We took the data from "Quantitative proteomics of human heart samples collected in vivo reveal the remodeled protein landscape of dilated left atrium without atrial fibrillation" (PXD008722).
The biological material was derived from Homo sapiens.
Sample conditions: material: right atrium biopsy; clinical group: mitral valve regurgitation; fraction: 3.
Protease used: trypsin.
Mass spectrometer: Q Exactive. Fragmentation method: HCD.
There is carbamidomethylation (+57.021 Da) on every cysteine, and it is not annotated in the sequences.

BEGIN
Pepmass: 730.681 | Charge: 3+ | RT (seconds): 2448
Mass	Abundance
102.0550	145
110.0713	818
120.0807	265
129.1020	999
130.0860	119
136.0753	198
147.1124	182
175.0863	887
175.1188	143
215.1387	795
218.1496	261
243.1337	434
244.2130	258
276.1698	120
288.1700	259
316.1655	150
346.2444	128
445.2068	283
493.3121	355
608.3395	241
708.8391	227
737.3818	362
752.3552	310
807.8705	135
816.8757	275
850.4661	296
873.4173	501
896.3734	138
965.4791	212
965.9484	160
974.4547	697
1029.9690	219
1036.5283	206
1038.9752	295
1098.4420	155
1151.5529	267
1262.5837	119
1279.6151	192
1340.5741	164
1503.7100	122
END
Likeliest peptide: IEW[Oxidation]LESHQDADIEDFKAK
Conf.: strong
PTMs: oxidation on W3
Share of listed intensity explained: 84%
Backbone bonds with an ion: 16 of 17
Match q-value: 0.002
Observed mass: 2189.021 Da
Residues whose order the peaks leave open: A10-D11
Marked peaks:
102.0550,imm(E)
110.0713,imm(H)
120.0807,imm(F)
129.1020,y1-H2O
130.0860,y1-NH3
147.1124,y1
215.1387,a2
218.1496,y2
243.1337,b2
276.1698,internal FK
288.1700,internal W[Oxidation]L-CO
316.1655,internal W[Oxidation]L
346.2444,y3
445.2068,b3
493.3121,y4
608.3395,y5
708.8391,y12++
737.3818,y6
752.3552,y13++
807.8705,y14-H2O++
816.8757,y14++
850.4661,y7
873.4173,y15++
965.9484,y16-NH3++
974.4547,y16++
1029.9690,y17-H2O++
1036.5283,y9
1038.9752,y17++
1151.5529,y10
1262.5837,y11-NH3
1279.6151,y11
1340.5741,b11
1503.7100,y13